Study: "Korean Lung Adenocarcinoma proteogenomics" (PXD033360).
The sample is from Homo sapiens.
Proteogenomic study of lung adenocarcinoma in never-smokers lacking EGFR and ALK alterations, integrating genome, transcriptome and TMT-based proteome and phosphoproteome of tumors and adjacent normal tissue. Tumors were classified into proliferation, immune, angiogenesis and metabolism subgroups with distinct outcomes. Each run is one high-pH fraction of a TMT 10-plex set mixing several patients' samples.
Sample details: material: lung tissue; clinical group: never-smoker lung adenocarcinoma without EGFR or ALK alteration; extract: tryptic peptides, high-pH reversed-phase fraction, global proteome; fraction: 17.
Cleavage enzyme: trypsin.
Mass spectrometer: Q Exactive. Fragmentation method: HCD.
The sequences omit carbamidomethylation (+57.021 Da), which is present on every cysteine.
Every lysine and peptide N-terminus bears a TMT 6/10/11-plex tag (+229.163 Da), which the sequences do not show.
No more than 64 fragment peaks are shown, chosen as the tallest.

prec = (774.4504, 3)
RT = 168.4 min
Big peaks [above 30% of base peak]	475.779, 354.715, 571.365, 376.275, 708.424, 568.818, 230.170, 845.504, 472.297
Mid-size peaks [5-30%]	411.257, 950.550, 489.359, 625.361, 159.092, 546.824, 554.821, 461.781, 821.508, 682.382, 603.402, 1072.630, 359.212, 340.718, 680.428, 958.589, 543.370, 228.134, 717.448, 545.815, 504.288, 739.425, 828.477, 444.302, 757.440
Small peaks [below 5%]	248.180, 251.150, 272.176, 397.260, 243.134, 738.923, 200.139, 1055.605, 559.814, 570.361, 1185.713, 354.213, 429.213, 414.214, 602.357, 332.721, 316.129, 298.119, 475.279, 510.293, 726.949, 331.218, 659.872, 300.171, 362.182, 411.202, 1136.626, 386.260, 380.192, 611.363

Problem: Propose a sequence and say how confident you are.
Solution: ELVHLEWLNLAGNNLK (99%)

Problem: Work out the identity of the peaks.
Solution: 159.092 immonium W, 200.139 int LN-CO, 228.134 int LN, 230.170 intact tag, 243.134 int LE, 251.150 int HL, 272.176 int WL-CO, 298.119 int EW-H2O, 300.171 int WL, 316.129 int EW, 331.218 a1, 354.715 b4++, 359.212 b1, 362.182 int HLE-H2O, 376.275 y1, 380.192 int HLE, 411.202 int LEW-H2O, 411.257 b5++, 414.214 int WLN, 429.213 int LEW, 444.302 a2, 472.297 b2, 475.779 b6++, 489.359 y2, 543.370 a3, 559.814 b7-H2O++, 568.818 b7++, 571.365 b3, 603.402 y3, 625.361 b8++, 680.428 a4, 682.382 b9++, 708.424 b4, 717.448 y4, 738.923 b10++, 739.425 b10++ isotope, 757.440 y5-NH3, 821.508 b5, 828.477 y6-NH3, 845.504 y6, 950.550 b6, 958.589 y7, 1055.605 y8-NH3, 1072.630 y8, 1136.626 b7, 1185.713 y9

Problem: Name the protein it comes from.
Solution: Centrosomal protein of 97 kDa (CEP97, Q8IW35), residues 100 to 115.

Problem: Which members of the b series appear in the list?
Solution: b1, b2, b3, b4, b5, b6, b7, b8, b9 and b10.

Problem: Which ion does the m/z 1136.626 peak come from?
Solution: The peak at m/z 1136.626 comes from b7, that is, the first 7 residues (ELVHLEW), charge 1+.

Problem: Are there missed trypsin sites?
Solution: Zero.